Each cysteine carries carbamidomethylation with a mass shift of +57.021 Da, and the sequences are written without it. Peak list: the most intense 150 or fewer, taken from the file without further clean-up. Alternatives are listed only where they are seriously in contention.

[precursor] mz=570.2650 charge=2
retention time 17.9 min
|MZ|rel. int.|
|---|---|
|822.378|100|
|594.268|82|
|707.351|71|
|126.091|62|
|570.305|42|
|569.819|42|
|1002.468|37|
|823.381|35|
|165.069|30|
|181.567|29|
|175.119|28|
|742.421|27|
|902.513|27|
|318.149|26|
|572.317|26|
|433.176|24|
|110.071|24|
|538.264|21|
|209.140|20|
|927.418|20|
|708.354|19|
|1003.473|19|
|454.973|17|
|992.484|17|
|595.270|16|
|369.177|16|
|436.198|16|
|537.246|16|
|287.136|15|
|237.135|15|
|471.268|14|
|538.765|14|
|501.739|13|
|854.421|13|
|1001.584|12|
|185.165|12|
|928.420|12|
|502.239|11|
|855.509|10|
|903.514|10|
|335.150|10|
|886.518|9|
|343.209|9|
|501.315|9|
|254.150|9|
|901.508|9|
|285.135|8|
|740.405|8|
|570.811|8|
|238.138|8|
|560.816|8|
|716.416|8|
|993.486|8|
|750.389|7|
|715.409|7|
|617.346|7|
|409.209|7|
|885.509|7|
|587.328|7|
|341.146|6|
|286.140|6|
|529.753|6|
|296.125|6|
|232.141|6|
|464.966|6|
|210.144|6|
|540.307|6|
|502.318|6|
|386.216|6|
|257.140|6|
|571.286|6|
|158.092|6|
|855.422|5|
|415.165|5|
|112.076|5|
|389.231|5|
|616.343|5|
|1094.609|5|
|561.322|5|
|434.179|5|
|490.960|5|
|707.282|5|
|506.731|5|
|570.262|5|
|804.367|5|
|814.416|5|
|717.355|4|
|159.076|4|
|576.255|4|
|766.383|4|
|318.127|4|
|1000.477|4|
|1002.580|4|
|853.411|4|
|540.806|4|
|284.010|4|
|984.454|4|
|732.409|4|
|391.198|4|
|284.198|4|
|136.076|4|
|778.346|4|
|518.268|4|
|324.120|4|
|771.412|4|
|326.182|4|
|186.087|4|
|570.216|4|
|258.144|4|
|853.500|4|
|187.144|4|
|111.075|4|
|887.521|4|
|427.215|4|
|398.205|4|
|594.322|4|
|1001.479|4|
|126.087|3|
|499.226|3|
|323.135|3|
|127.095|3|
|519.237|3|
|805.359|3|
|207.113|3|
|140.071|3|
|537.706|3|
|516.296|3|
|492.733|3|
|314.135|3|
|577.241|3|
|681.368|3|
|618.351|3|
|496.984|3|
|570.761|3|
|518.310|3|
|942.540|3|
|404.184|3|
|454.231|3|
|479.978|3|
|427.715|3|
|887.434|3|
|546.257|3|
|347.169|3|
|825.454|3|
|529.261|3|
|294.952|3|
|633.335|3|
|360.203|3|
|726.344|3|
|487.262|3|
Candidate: M[Oxidation]K[Acetyl]DLGTTCR (prob. 99%)
Mods: oxidation on M1 and acetylation on K2 | Molecular formula: C44H78N14O17S2 | Monoisotopic mass: 1138.5111 Da | Explained intensity: 41% | Cleavages seen: 8 of 8 | Protein: Elongator complex protein 3 (ELP3, Q02908) | Protein positions: 400-408 | Species: Saccharomyces cerevisiae | Measured neutral mass: 1138.515 Da
Explained peaks: 822.38 = y7, 594.27 = y5, 707.35 = y6, 126.09 = imm. K(ac)-NH3, 823.38 = y7 13C, 175.12 = y1, 318.15 = b2, 433.18 = b3, 538.26 = p-CH4SO++, 708.35 = y6 13C, 992.48 = y8, 595.27 = y5 13C, 369.18 = b3-CH4SO, 436.20 = y3, 537.25 = y4, 538.77 = p-CH4SO++ 13C, 335.15 = y2, 254.15 = b2-CH4SO, 993.49 = y8 13C, 286.14 = internal DLG, 158.09 = y1-NH3, 415.17 = b3-H2O, 434.18 = b3 13C, 570.26 = p++, 804.37 = y7-H2O, 576.26 = y5-H2O, 318.13 = y2-NH3, 518.27 = a4, 127.10 = imm. K(ac)-NH3 13C, 519.24 = y4-H2O, 805.36 = y7-NH3, 577.24 = y5-NH3, 570.76 = p++ 13C, 546.26 = b4

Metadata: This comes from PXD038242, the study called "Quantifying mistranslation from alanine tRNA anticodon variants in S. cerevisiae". Biological source: Saccharomyces cerevisiae. Recorded for this sample: material: cells; medium: medium lacking leucine and uracil. Digestion of the proteins employed trypsin. Acquired on Orbitrap Eclipse with HCD.